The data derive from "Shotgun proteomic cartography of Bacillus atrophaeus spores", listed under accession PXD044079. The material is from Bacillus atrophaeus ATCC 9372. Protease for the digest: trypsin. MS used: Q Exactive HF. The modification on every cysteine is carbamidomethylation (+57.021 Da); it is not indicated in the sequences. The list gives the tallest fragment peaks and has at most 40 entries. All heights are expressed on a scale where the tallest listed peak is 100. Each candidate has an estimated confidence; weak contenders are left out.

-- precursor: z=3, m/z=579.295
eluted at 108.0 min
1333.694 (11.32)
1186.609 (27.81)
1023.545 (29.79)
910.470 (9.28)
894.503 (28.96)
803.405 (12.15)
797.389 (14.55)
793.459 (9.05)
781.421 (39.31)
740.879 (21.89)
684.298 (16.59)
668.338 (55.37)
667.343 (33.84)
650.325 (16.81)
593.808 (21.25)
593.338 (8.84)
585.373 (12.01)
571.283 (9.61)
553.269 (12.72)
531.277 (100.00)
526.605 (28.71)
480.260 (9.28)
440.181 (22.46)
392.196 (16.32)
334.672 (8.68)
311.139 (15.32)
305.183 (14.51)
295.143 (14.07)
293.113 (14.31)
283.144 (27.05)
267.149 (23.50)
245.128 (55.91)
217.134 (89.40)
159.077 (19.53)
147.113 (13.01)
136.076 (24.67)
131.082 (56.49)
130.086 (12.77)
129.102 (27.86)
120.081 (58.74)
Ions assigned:
120.081,immonium F
129.102,y1-H2O
130.086,y1-NH3
131.082,a2
136.076,immonium Y
147.113,y1
159.077,b2
217.134,PF-CO internal
245.128,PF internal
267.149,FF-CO internal
283.144,FY-CO internal
293.113,YE internal
295.143,FF internal
305.183,y3
311.139,FY internal
334.672,y6²⁺
392.196,PFF internal
440.181,FYE internal
526.605,y13³⁺
531.277,y5
553.269,FYEI internal
593.808,y10²⁺
650.325,y6-H2O
667.343,y11²⁺
668.338,y6
740.879,y12²⁺
781.421,y7
797.389,PFFYEI internal
894.503,y8
1023.545,y9
1186.609,y10
Top hit: SAPFFYEILHPEASK
Confidence: 99%
Formula: C83H118N18O23 | Explained intensity: 91% | Cleavages seen: 11 of 14 | Protein's organism: Bacillus atrophaeus | Precursor neutral mass: 1734.863 Da
Likely also present: GKQGAEQIESILASFR/3 at m/z 578.64, with y4 480.260, b6 571.283, y5 593.338, y7 793.459